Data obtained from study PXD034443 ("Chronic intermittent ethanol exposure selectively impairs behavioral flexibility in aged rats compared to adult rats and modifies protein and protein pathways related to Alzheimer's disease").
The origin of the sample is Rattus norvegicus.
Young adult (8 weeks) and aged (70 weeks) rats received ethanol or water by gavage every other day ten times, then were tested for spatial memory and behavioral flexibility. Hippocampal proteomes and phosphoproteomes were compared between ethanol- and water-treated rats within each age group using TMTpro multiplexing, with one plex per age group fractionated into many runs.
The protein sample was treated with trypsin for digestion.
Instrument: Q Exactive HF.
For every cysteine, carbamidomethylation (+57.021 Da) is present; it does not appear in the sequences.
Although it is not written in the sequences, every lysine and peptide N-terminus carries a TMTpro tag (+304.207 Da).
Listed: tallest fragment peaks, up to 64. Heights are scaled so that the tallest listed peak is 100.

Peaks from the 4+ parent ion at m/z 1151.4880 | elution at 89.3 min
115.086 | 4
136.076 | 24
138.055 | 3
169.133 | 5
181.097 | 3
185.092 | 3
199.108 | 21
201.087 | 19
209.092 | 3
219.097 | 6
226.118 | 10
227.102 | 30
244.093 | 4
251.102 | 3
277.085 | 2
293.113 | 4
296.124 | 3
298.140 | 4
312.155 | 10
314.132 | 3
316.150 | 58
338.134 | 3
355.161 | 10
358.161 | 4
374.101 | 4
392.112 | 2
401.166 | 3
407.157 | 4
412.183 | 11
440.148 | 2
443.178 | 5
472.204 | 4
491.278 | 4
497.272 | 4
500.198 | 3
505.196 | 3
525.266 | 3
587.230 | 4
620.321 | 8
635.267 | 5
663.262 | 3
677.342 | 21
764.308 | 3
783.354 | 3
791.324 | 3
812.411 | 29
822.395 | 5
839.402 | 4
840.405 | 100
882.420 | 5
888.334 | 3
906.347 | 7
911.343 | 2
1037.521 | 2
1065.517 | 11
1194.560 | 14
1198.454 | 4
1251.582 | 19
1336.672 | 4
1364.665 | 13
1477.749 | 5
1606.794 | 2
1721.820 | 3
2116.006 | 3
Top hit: GEEGYPQEGILEDM[Oxidation]PVDPSSEAYEM[Oxidation]PSEEGYQDYEPEA
Est. probability: 90%
Chemical formula: C191[13C]7H285N41[15N]2O79S2 | Theoretical neutral mass: 4601.9223 Da | Cleavages seen: 13 of 37 | Taxon: Rattus norvegicus | Observed mass: 4601.923 Da
Matched peaks: {"b5": 840.405, "y3": 316.150, "internal-EP": 227.102, "a5": 812.411, "Imm-Y": 136.076, "internal-EP-CO": 199.108, "b4": 677.342, "y2-H2O": 201.087, "b9": 1251.582, "b8": 1194.560, "b10": 1364.665, "internal-PQEG": 412.183, "b7": 1065.517, "internal-PVD": 312.155, "internal-PQE": 355.161, "internal-PQ": 226.118, "b3": 620.321, "y2": 219.097, "internal-PSSEAY": 635.267, "b11": 1477.749, "b5-H2O": 822.395, "internal-PSEE": 443.178, "b2": 491.278, "a10": 1336.672, "internal-YQD": 407.157, "internal-PSSEA": 472.204, "internal-YE": 293.113, "internal-QD": 244.093, "internal-LED": 358.161, "internal-EDM[Oxidation]-H2O": 374.101, "y3-H2O": 298.140, "internal-PQEGI": 525.266, "b13": 1721.820, "internal-PS": 185.092, "internal-PSE": 314.132, "internal-LEDM[Oxidation]": 505.196, "internal-PSEEGY": 663.262, "internal-PSE-H2O": 296.124, "internal-EP-H2O": 209.092, "b17-CH4SO": 2116.006, "internal-PSEEG": 500.198, "internal-PSSE": 401.166, "a7": 1037.521, "b12": 1606.794, "internal-YEM[Oxidation]": 440.148, "internal-EDM[Oxidation]": 392.112, "internal-EM[Oxidation]": 277.085}